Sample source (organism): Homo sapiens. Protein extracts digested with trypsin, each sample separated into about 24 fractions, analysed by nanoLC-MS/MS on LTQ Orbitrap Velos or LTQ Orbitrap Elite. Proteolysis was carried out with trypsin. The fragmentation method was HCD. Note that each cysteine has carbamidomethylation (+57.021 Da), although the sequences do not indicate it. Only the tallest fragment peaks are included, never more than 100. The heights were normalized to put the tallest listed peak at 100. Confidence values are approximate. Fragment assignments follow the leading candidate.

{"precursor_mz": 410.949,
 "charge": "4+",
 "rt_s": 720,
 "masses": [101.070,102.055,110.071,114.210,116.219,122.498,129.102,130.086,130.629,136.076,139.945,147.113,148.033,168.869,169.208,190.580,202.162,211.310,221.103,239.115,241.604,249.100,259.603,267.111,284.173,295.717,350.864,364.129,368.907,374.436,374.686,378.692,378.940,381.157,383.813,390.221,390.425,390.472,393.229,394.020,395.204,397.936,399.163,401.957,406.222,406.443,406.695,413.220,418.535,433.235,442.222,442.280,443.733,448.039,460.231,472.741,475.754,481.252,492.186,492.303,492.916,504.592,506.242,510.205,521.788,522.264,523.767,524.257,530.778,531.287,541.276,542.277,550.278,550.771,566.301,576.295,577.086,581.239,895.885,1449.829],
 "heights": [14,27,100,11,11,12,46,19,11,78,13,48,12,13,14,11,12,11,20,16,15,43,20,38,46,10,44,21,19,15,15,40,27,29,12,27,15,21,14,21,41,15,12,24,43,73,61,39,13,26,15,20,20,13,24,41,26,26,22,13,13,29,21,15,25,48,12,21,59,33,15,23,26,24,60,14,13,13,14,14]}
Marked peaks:
y1 +K 147.113
y2 +H 284.173
y3 +E 413.220
y4 +Q 541.276
y7 2+ +RTY 481.252
y8 2+ +V 530.778
y9 2+ +A 566.301
y12 3+ +HDQ 504.592
y12 4+ 378.692
b2 +(ac)-SH 267.111
b4 +DQ 510.205
b5 +A 581.239
b9 2+ 550.771
y1-H2O 129.102
y1-NH3 130.086
y3-H2O 395.204
y4-NH3 524.257
y7-NH3 2+ 472.741
y8-H2O 2+ 521.788
y8-NH3 2+ 522.264
b2-H2O 249.100
b3-H2O 364.129
b4-H2O 492.186
b8-H2O 2+ 460.231
a1 102.055
a2 239.115
prec-H2O 4+ 406.443
prec-NH3 4+ 406.695
internal-HDQ 381.157
immonium Q 101.070
immonium H 110.071
immonium Y 136.076
y12 4+ isotope 378.940
Hits:
1) (ac)-SHDQAVRTYQEHK, probability 99%
PTMs: acetylation on the N-terminus
Theoretical neutral mass: 1639.7703 Da
Backbone bonds with an ion: 9 of 12
Protein: Leukotriene A-4 hydrolase (LTA4H, P09960)
Position in protein: 581-593
Taxon: Homo sapiens
Precursor neutral mass: 1639.767 Da